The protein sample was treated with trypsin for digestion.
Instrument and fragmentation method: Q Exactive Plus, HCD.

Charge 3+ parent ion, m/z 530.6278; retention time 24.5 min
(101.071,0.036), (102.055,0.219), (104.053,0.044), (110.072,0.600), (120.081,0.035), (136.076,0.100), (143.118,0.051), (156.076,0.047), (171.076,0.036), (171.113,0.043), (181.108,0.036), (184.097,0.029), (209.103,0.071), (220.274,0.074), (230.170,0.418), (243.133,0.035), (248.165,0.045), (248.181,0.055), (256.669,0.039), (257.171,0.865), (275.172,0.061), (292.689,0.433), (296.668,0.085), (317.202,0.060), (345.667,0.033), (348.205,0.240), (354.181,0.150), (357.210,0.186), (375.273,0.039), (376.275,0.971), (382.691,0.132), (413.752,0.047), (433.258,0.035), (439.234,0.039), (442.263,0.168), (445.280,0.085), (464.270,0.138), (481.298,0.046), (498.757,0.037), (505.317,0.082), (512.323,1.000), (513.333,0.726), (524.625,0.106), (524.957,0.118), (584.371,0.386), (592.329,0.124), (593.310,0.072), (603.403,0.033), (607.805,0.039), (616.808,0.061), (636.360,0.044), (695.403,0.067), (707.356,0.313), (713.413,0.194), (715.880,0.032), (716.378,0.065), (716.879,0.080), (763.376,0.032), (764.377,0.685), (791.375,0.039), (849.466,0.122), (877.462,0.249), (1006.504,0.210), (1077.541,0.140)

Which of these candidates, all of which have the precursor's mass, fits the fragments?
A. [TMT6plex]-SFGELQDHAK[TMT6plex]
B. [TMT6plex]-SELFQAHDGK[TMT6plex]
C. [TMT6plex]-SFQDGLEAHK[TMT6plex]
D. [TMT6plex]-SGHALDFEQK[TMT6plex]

(C)
b and y ion matches: 7 for A, 3 for B, 18 for C and 5 for D.

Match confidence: confident, 99%
Assignments: [(101.071, "imm Q"), (102.055, "imm E"), (110.072, "imm H"), (120.081, "imm F"), (143.118, "internal-GL-CO"), (171.113, "internal-GL"), (181.108, "internal-AH-CO"), (209.103, "internal-AH"), (230.170, "cleaved tag"), (243.133, "internal-LE"), (257.171, "y2++"), (292.689, "y3++"), (317.202, "b1"), (348.205, "y4-H2O++"), (357.210, "y4++"), (376.275, "y1"), (413.752, "y5++"), (433.258, "y6-H2O++"), (442.263, "y6++"), (464.270, "b2"), (513.333, "y2"), (524.625, "p-H2O+++"), (524.957, "p-NH3+++"), (584.371, "y3"), (592.329, "b3"), (607.805, "b9++"), (695.403, "y4-H2O"), (707.356, "b4"), (713.413, "y4"), (764.377, "b5"), (849.466, "a6"), (877.462, "b6"), (1006.504, "b7"), (1077.541, "b8")]